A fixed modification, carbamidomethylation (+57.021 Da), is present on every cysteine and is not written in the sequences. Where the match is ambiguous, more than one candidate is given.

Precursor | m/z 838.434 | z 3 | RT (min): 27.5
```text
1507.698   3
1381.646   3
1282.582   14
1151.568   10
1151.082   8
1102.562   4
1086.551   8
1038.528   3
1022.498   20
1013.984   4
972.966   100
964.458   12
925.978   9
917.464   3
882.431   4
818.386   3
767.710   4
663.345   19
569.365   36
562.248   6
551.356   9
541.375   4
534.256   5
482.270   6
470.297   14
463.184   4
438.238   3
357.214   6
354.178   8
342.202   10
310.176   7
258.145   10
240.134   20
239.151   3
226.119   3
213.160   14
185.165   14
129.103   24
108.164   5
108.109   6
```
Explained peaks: y2 +KY at 310.176, y3 +Q at 438.238, y5 +PQ at 663.345, y18 2+ at 972.966, y19 2+ +V at 1022.498, y20 2+ +K at 1086.551, y21 3+ +E at 767.710, b2 +VL at 213.160, b3 +E at 342.202, b4 +K at 470.297, b5 +V at 569.365, b18 2+ at 925.978, b20 2+ +PQ at 1038.528, b21 2+ +Q at 1102.562, y18-NH3 2+ at 964.458, y19-NH3 2+ at 1013.984, b5-H2O at 551.356, b18-NH3 2+ at 917.464, a2 at 185.165, a5 at 541.375, int(QP) at 226.119, int(EK-H2O) at 240.134, int(EK) at 258.145, int(QPQ) at 354.178, int(EKV) at 357.214, int(PQQK) at 482.270
Candidates:
1. VLEKVPAGNRASNQGNSQPQQKY, probable
Bond coverage: 7 of 22
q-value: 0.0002
Source protein: Rap guanine nucleotide exchange factor 4 (RAPGEF4, Q8WZA2)
Location: 476-498
Protein's organism: Homo sapiens
Precursor neutral mass: 2512.280 Da

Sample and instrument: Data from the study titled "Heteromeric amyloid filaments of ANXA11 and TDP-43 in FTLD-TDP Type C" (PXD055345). The sample under study is from Homo sapiens. Sample details: material: prefrontal cortex, sarkosyl-insoluble filament extract; clinical group: FTLD-TDP type C; extract: sarkosyl-insoluble, chymotrypsin digest; fraction: 4. Digestion enzyme: chymotrypsin. Peptides were fragmented with HCD and the spectra were recorded on Q Exactive Plus.